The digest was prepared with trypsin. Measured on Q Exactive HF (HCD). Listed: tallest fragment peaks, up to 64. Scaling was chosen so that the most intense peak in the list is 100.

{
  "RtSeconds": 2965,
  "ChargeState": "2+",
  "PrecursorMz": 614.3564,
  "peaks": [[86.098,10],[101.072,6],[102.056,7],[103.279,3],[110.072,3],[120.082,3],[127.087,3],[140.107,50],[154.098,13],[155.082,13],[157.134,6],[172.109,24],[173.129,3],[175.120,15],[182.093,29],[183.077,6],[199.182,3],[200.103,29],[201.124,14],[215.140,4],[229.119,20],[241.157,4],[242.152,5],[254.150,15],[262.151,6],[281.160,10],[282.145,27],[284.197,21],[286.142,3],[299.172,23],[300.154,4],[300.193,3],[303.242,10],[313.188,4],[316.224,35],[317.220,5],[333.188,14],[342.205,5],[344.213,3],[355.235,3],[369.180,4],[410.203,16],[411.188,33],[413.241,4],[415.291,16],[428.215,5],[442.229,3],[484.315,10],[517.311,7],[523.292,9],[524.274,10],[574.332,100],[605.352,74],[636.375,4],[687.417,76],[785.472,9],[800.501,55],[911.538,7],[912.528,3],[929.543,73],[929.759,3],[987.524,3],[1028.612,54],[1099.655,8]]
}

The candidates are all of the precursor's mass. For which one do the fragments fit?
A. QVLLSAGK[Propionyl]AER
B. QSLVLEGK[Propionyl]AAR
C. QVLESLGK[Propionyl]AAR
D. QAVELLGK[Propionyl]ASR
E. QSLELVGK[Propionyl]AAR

Answer: D
The number of matched b and y ions is 2 for A, 2 for B, 2 for C, 14 for D and 2 for E.

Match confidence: 90%
Explained peaks: 574.332 is y5+ | 687.417 is y6+ | 605.352 is precursor-H2O++ | 929.543 is y8+ | 800.501 is y7+ | 1028.612 is y9+ | 411.188 is b4-NH3+ | 200.103 is b2+ | 182.093 is b2-H2O+ | 282.145 is b3-NH3+ | 172.109 is a2+ | 299.172 is b3+ | 284.197 is internal-LLG | 229.119 is internal-VE | 410.203 is b4-H2O+ | 175.120 is y1+ | 333.188 is y3+ | 201.124 is internal-VE-CO | 524.274 is b5-NH3+ | 281.160 is b3-H2O+ | 86.098 is imm L/I | 523.292 is b5-H2O+ | 1099.655 is y10+ | 102.056 is imm E | 517.311 is y4+ | 911.538 is y8-H2O+ | 101.072 is a1+ | 262.151 is y2+ | 183.077 is b2-NH3+ | 342.205 is internal-VEL | 428.215 is b4+ | 242.152 is internal-GK[Propionyl] | 636.375 is b6-H2O+ | 313.188 is internal-GK[Propionyl]A | 300.154 is internal-AVE | 413.241 is internal-AVEL | 355.235 is internal-LGK[Propionyl] | 344.213 is y6++